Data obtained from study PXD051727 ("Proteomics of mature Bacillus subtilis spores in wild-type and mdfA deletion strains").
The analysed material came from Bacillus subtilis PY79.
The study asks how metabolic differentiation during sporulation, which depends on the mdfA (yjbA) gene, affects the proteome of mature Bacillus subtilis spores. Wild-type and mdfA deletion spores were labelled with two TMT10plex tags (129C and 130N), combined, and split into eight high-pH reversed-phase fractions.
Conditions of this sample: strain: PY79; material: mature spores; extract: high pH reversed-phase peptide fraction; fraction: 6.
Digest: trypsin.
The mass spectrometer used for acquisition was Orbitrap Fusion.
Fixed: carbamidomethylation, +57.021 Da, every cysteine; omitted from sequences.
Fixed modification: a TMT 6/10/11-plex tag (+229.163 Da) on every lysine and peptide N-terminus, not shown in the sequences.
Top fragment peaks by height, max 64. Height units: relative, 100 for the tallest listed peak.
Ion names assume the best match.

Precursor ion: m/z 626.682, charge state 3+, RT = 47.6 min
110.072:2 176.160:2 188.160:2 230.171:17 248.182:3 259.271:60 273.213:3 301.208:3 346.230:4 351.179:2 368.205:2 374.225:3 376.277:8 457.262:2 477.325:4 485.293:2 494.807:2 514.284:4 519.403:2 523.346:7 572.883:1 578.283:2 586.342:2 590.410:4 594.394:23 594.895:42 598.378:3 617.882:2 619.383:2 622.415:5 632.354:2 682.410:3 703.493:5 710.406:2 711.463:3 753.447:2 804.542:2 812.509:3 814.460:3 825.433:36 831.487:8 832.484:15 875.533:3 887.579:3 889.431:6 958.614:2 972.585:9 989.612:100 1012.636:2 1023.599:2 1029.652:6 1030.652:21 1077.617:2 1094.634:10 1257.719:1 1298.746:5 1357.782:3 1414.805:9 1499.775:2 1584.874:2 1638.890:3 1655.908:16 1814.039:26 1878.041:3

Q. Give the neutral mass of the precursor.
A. Result 1877.024 Da; calc: (m/z − 1.00728) × 3.

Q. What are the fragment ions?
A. 230.17 intact tag, 346.23 a2, 368.21 internal PNR, 374.23 b2, 376.28 y1, 457.26 b3-CH4SO, 514.28 b4-CH4SO, 523.35 y2, 578.28 b4, 622.42 y3, 710.41 b6-CH4SO, 825.43 b7-CH4SO, 875.53 y5-NH3, 889.43 b7, 972.59 y6-NH3, 989.61 y6, 1357.78 y10, 1878.04 precursor

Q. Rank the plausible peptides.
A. GSM[+15.9949]GPVDPNRVFK (99%)

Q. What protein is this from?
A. Large ribosomal subunit protein uL3 (rplC, P42920), residues 144 to 156.

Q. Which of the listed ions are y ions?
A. y1, y2, y3, y6 and y10.

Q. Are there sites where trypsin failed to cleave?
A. 1, on the C-terminal side of R10.